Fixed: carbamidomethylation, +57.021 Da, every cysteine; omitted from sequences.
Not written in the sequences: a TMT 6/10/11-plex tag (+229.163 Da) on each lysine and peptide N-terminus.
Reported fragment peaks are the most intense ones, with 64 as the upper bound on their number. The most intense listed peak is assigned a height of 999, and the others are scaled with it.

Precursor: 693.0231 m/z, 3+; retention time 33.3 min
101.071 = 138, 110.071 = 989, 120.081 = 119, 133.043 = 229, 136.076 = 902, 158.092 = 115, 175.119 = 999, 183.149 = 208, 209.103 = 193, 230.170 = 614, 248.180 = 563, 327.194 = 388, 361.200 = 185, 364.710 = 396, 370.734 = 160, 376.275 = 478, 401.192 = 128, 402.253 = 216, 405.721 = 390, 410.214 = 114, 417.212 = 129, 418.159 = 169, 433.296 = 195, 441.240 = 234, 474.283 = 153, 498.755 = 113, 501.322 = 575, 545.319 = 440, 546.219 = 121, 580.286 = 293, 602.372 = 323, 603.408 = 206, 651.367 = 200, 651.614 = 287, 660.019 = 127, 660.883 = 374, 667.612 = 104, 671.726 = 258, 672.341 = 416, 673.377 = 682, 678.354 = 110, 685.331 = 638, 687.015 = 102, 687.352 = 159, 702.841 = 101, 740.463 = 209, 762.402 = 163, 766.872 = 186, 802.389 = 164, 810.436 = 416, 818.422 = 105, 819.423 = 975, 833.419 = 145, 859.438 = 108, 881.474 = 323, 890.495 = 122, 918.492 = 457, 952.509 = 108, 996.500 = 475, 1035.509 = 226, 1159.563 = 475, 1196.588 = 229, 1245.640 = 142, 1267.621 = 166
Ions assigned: 175.119 -> y1, 110.071 -> imm H, 819.423 -> b6, 136.076 -> imm Y, 673.377 -> y5, 230.170 -> tag ion, 501.322 -> b3, 996.500 -> y8, 1159.563 -> y9, 918.492 -> b7, 545.319 -> y4, 810.436 -> y6, 405.721 -> y6++, 602.372 -> b4, 881.474 -> y7, 580.286 -> y9++, 441.240 -> y7++, 1196.588 -> b9, 133.043 -> imm C(cam), 402.253 -> b2, 209.103 -> int(AH), 766.872 -> b12++, 361.200 -> y2, 1267.621 -> b10, 802.389 -> b13++, 762.402 -> b5, 687.352 -> precursor-NH3+++, 474.283 -> y3, 101.071 -> imm Q, 890.495 -> a7, 158.092 -> y1-NH3, 498.755 -> y8++, 687.015 -> precursor-H2O+++, 702.841 -> b11++
Candidates:
1. TAVTCGVYDAHQALWR 0.99
Mods: only the fixed ones
Intensity explained: 64%
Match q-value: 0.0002
Neutral mass: 2076.047 Da
Residues whose order the peaks leave open: T1-A2

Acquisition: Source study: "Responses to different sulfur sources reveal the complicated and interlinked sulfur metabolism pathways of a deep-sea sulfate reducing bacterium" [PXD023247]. Derived from Oceanidesulfovibrio marinus. The sample: run type: fraction series; strain: CS1; material: cells. Proteins were subjected to digestion with trypsin. Instrument: Q Exactive Plus; fragmentation: HCD.